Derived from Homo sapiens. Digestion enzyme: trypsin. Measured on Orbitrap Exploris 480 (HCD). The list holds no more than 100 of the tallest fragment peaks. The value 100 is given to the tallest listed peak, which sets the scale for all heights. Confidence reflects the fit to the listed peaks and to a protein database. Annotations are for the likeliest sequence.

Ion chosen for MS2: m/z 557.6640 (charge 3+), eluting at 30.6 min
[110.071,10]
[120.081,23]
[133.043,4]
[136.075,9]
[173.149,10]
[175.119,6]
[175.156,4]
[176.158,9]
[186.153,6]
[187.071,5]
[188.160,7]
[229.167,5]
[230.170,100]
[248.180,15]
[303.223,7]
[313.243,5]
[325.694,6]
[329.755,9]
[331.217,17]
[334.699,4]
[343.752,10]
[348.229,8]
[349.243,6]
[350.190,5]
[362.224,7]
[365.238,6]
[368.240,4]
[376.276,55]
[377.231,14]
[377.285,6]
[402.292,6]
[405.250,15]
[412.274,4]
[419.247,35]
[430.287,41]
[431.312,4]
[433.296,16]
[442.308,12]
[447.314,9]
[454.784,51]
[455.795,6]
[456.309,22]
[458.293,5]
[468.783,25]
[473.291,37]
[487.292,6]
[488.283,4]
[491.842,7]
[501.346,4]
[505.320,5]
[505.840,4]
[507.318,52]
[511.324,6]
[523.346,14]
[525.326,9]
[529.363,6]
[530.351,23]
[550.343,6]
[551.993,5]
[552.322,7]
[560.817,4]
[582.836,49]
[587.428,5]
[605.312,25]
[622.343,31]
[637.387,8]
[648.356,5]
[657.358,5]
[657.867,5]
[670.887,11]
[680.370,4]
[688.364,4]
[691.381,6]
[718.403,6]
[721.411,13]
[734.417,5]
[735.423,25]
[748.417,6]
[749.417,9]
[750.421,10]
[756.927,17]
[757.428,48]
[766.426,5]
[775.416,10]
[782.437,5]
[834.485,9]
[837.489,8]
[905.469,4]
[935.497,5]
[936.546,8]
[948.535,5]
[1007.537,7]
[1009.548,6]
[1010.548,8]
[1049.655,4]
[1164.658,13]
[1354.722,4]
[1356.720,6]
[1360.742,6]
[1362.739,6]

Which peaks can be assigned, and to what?
376.276,y1
507.318,y2
622.343,y3
587.428,b1
525.326,b5^2
1164.658,b6
582.836,b6^2
648.356,b7^2
605.312,y3-NH3
551.993,p-NH3^3
120.081,Imm-F
230.170,intact tag

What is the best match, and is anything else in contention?
[+229.1629]-K[+229.1629]TFVDN[+0.9840]MK[+229.1629]
Confidence: fairly confident, 90%
Other candidates: nothing close

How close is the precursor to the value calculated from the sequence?
Calculated m/z: 557.6633; error: +1.2 ppm.

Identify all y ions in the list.
y1, y2 and y3.

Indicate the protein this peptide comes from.
Alpha-N-acetylneuraminide alpha-2,8-sialyltransferase (ST8SIA1, Q92185), residues 204 to 211.